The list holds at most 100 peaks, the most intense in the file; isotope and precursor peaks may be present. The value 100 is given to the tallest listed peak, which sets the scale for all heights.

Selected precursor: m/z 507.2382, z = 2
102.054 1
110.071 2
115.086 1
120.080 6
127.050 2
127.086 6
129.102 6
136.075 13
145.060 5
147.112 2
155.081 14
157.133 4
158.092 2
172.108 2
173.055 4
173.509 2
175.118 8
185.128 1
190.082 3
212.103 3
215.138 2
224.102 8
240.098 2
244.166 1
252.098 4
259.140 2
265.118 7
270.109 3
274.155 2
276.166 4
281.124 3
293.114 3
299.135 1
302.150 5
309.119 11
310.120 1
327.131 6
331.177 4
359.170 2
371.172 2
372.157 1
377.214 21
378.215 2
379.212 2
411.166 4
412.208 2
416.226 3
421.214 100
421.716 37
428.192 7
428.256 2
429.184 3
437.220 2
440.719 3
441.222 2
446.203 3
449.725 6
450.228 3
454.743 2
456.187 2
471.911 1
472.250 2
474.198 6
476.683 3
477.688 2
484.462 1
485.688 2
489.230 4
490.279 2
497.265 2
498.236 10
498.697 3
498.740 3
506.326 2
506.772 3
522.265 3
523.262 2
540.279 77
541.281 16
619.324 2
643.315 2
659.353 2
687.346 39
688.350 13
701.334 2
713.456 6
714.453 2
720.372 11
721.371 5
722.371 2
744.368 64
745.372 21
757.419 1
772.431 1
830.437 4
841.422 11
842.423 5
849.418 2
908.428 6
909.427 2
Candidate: DGPGFYTTR [99%]
Modified residues: none
Elemental formula: C45H64N12O15
Mass error: +0.4 ppm
Bonds covered: 8 of 8
Order not fixed by the main ion series: none
Fragment assignments: imm. F at 120.080 | int. GP-CO at 127.086 | imm. Y at 136.075 | a2 at 145.060 | int. GP at 155.081 | y1-NH3 at 158.092 | b2 at 173.055 | y1 at 175.118 | int. GPG at 212.103 | b3-H2O at 252.098 | y2-NH3 at 259.140 | int. YT at 265.118 | b3 at 270.109 | y2 at 276.166 | a4 at 299.135 | int. PGF at 302.150 | b4-H2O at 309.119 | b4-H2O isotope at 310.120 | b4 at 327.131 | int. GPGF at 359.170 | y3 at 377.214 | y3 isotope at 378.215 | y7-H2O++ at 412.208 | y7++ at 421.214 | y7++ isotope at 421.716 | y8-H2O++ at 440.719 | y8-H2O++ isotope at 441.222 | a5 at 446.203 | y8++ at 449.725 | y8++ isotope at 450.228 | b5-H2O at 456.187 | b5 at 474.198 | precursor-H2O++ at 498.236 | precursor-H2O++ isotope at 498.740 | y4-H2O at 522.265 | y4 at 540.279 | y4 isotope at 541.281 | y5 at 687.346 | y5 isotope at 688.350 | y6 at 744.368 | y6 isotope at 745.372 | y7 at 841.422 | y7 isotope at 842.423
Probably co-isolated: YETELAMR/2 at m/z 506.74, with b2 at 293.114 | y4 at 490.279 | y5 at 619.324 | y6 at 720.372 | y7 at 849.418

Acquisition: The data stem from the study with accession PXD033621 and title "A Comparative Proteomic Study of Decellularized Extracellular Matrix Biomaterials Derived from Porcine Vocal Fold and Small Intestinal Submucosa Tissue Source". The sample was taken from Sus scrofa. The study compares the proteomes of decellularized extracellular matrix (dECM) biomaterials from two porcine tissue sources. Native vocal fold tissue, vocal fold dECM, and a commercial small intestinal submucosa dECM were each analysed in six runs. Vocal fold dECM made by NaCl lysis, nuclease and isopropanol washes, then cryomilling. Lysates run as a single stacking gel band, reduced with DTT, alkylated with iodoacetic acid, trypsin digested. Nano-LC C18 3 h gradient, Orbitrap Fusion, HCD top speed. Sample conditions: material: vocal fold; treatment: decellularized. Digestion of the proteins employed trypsin. Measured on Orbitrap Fusion.